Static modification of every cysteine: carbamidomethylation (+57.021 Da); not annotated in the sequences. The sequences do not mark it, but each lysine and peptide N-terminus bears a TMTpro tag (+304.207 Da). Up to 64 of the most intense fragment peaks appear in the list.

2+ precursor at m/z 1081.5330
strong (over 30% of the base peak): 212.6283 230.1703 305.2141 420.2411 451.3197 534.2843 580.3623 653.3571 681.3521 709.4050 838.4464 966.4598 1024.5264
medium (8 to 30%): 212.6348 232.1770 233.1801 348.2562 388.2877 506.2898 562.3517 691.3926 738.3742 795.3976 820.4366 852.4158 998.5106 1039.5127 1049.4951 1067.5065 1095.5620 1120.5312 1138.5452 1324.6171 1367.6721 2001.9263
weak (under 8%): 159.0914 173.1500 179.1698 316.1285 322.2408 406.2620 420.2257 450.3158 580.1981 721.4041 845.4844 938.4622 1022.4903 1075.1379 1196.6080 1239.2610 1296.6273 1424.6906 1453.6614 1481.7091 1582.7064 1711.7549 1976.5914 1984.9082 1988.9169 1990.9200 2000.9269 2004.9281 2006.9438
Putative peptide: DNFGGGNTAWEEEK
ID confidence: 99%
Next best: none close
Precursor error: -2.7 ppm
Intensity explained: 73%
Backbone bonds with an ion: 13 of 13
From protein: Protein disulfide isomerase Creld1 (Creld1, Q4V7F2)
Organism: Rattus norvegicus
Order not shown by the fragments: none
Annotation: 451.3197 y1; 420.2411 b1; 709.4050 y3; 305.2141 whole tag; 534.2843 b2; 580.3623 y2; 653.3571 a3; 838.4464 y4; 681.3521 b3; 966.4598 b7; 1024.5264 y5; 1138.5452 b9; 1067.5065 b8; 738.3742 b4; 795.3976 b5; 506.2898 a2; 1120.5312 b9-H2O; 820.4366 y4-H2O; 691.3926 y3-H2O; 852.4158 b6; 562.3517 y2-H2O; 1095.5620 y6; 1367.6721 y9; 1324.6171 b10; 1049.4951 b8-H2O; 1039.5127 a8; 1296.6273 a10; 1481.7091 y11; 1196.6080 y7; 159.0914 immonium W; 1453.6614 b11; 316.1285 int WE; 938.4622 a7; 1582.7064 b12; 1711.7549 b13; 1424.6906 y10

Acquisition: Species of origin: Rattus norvegicus. Sample details: material: whole brain. Proteolysis: trypsin. Precursors were fragmented using HCD; instrument: Orbitrap Fusion.